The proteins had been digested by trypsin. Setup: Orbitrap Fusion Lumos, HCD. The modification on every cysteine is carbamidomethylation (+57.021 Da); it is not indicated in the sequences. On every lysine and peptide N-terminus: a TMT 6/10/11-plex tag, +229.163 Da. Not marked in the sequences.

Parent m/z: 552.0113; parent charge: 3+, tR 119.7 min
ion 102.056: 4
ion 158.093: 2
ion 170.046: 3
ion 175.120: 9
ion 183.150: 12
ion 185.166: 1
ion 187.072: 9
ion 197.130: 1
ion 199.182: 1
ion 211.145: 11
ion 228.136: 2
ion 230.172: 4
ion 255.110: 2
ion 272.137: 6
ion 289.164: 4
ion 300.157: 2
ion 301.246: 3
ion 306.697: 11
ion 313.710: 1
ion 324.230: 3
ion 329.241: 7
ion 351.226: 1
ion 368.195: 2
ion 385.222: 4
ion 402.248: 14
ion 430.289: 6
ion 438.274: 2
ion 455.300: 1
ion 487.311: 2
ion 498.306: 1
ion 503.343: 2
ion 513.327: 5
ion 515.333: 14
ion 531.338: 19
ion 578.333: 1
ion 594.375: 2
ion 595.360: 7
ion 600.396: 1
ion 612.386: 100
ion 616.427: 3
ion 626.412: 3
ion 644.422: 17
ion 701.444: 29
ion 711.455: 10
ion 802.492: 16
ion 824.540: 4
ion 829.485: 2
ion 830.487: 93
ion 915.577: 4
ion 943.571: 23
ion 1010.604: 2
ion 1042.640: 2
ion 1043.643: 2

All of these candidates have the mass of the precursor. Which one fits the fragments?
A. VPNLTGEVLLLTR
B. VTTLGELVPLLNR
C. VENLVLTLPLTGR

Option B: VTTLGELVPLLNR.

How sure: near certain, 99%
Fragment annotation: imm E 102.06 | y1-NH3 158.09 | y1 175.12 | internal-PL-CO 183.15 | internal-GE 187.07 | internal-VP 197.13 | internal-PL 211.15 | internal-LN 228.14 | intact tag 230.17 | y2-NH3 272.14 | y2 289.16 | internal-LGE 300.16 | a1 301.25 | y5++ 306.70 | internal-PLL 324.23 | b1 329.24 | y3-NH3 385.22 | y3 402.25 | b2 430.29 | internal-PLLN 438.27 | y4-NH3 498.31 | a3 503.34 | b3-H2O 513.33 | y4 515.33 | b3 531.34 | y5-NH3 595.36 | y5 612.39 | a4 616.43 | b4-H2O 626.41 | b4 644.42 | b5 701.44 | y6 711.46 | a6 802.49 | y7 824.54 | b6 830.49 | a7 915.58 | b7 943.57 | y9 1010.60 | b8 1042.64 | b8 13C 1043.64